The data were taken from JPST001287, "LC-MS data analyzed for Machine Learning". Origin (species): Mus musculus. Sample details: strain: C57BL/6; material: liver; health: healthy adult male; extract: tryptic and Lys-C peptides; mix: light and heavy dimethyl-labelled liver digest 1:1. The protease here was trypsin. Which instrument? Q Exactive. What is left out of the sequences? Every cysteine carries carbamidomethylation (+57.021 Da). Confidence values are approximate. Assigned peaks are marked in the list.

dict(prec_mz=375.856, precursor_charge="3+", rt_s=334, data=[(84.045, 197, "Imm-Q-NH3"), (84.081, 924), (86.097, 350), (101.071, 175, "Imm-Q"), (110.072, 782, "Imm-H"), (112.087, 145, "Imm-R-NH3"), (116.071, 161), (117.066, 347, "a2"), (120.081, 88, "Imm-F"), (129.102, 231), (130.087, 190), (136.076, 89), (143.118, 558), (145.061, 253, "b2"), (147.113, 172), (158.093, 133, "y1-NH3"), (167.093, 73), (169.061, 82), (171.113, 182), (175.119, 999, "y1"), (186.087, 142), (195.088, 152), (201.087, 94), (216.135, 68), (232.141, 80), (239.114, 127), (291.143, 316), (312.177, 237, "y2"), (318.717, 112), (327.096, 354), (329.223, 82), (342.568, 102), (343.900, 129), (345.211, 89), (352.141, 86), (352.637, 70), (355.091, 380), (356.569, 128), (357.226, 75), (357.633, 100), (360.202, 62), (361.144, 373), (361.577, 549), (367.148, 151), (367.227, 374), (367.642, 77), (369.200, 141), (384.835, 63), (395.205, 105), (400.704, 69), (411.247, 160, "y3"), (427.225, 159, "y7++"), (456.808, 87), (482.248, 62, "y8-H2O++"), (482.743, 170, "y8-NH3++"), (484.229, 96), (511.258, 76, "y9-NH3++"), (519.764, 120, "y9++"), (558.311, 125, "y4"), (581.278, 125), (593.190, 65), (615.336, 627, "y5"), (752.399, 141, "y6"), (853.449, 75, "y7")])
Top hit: SGQTHGFVHR, 99%
Modifications: none
Chemical formula: C48H72N18O14
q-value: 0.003
Measured neutral mass: 1124.546 Da